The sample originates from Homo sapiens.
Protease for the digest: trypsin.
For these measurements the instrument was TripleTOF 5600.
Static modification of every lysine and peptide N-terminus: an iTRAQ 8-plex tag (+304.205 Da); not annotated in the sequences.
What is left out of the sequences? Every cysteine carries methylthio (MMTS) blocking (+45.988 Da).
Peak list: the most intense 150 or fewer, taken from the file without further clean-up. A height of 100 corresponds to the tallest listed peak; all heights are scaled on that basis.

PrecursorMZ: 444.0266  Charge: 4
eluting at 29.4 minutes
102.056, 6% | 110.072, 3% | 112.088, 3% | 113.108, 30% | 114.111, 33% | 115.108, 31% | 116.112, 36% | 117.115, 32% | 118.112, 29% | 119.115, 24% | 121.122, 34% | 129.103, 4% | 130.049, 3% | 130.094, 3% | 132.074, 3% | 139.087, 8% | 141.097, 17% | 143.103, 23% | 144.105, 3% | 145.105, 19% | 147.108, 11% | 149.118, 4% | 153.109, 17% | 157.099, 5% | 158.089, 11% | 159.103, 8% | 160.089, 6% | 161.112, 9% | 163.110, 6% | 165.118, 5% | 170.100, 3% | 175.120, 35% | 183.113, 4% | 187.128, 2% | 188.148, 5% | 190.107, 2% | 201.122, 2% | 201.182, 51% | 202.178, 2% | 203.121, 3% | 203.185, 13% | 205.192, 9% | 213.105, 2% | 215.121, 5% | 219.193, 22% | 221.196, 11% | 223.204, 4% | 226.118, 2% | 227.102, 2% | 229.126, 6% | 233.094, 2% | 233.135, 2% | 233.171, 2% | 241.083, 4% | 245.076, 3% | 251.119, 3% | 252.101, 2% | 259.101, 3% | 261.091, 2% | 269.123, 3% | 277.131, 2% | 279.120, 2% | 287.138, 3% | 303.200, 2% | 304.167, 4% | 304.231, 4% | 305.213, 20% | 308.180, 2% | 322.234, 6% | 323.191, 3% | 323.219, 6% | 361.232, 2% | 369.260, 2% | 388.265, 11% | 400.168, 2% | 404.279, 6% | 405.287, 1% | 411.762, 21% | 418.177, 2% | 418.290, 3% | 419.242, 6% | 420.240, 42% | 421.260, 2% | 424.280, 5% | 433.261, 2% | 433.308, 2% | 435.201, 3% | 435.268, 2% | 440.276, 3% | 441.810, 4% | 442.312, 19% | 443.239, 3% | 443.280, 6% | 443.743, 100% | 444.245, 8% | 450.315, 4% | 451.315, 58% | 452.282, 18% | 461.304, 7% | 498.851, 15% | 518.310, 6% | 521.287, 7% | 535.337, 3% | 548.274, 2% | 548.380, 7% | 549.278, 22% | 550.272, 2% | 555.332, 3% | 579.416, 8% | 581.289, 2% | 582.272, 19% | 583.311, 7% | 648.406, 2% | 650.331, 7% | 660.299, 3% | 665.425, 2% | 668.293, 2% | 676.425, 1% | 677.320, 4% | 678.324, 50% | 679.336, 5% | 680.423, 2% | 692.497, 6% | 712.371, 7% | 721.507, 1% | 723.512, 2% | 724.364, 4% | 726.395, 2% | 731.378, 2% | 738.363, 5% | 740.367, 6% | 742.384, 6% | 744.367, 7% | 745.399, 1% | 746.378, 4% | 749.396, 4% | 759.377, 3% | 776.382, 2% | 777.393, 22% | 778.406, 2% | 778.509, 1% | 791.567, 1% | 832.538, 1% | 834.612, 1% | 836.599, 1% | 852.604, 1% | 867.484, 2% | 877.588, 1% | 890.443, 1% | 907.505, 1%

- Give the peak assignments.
  - 451.315: y1
- 678.324: b3
- 420.240: b1
- 116.112: reporter
- 121.122: reporter
- 114.111: reporter
- 117.115: reporter
- 115.108: reporter
- 113.108: reporter
- 118.112: reporter
- 119.115: reporter
- 549.278: b2
- 777.393: b4
- 305.213: intact tag
- 442.312: y2^2
- 498.851: y3^2
- 521.287: a2
- 548.380: y4^2
- 650.331: a3
- 102.056: imm. E
- 749.396: a4
- 660.299: b3-18
- 759.377: b4-18
- 433.308: y1-18

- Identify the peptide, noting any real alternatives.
  DEEVLKK - secure, 99%

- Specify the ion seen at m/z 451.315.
  Peak m/z 451.315 -> y1: the last residue (K), charge 1+.

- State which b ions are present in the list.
  b1, b2, b3 and b4.

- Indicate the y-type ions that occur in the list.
  y1, y2, y3 and y4.

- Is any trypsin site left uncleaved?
  Missed after K6; count 1.